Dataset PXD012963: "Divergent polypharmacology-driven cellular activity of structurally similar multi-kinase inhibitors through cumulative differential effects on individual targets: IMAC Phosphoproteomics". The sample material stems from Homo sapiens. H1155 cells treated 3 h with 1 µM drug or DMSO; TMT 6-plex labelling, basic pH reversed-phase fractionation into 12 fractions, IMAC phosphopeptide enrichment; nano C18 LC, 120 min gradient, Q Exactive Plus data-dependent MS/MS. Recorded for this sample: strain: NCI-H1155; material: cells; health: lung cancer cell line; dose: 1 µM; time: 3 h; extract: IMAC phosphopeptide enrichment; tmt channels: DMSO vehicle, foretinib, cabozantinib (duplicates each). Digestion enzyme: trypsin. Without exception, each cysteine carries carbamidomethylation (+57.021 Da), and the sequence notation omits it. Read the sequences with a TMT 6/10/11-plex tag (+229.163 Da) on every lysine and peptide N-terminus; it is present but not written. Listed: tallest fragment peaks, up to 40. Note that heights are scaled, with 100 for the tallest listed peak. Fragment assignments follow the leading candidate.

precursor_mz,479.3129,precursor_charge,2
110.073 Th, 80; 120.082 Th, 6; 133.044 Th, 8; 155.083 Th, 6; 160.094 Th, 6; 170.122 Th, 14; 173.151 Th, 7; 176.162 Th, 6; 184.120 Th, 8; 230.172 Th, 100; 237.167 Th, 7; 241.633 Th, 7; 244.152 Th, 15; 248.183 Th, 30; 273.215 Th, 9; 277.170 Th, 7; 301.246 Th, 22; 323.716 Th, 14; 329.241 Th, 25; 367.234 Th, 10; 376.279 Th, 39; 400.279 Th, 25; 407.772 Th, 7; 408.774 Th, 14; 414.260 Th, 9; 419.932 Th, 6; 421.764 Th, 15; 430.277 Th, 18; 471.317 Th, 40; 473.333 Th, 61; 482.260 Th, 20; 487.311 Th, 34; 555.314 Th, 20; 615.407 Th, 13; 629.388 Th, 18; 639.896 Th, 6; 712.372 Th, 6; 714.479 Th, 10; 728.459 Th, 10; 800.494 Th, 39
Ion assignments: 487.311 is y4 | 629.388 is y6 | 329.241 is b1 | 400.279 is b2 | 471.317 is b3 | 301.246 is a1 | 230.172 is intact tag
Sequence: VAAVGRR
Match confidence: 0.70